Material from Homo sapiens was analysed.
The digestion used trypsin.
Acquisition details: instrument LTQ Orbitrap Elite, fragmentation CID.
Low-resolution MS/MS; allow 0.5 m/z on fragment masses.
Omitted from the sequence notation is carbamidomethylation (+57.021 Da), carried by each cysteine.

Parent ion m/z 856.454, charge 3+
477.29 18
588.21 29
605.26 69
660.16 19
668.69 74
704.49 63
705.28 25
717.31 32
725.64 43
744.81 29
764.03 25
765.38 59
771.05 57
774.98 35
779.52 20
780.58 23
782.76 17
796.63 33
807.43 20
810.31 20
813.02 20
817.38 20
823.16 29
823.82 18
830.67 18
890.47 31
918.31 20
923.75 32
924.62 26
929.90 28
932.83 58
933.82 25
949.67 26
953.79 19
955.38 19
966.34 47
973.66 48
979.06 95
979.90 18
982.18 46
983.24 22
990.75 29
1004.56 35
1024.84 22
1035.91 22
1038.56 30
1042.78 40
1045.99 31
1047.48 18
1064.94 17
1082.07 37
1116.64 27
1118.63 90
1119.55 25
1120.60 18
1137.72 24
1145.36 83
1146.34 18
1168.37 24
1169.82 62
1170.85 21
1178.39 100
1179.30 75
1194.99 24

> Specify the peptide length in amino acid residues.
Length: 22 residues.

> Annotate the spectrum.
1178.39 -> y20^2+, 1118.63 -> y9, 605.26 -> y5, 704.49 -> y6, 932.83 -> b16^2+, 982.18 -> b17^2+, 725.64 -> b13^2+, 1082.07 -> b19^2+, 1004.56 -> y8, 1045.99 -> b18^2+, 890.47 -> y7, 744.81 -> y12^2+, 1119.55 -> y9 isotope, 477.29 -> y4, 830.67 -> b15-H2O^2+, 782.76 -> b14^2+

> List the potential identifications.
VLTGNPRLDLQEINNWVQAQMK [very high, 99%]

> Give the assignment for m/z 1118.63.
That peak, m/z 1118.63, is y9: the last 9 residues (NNWVQAQMK), charge 1+.

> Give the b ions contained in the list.
b13, b14, b16, b17, b18 and b19.

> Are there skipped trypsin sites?
1, after R7.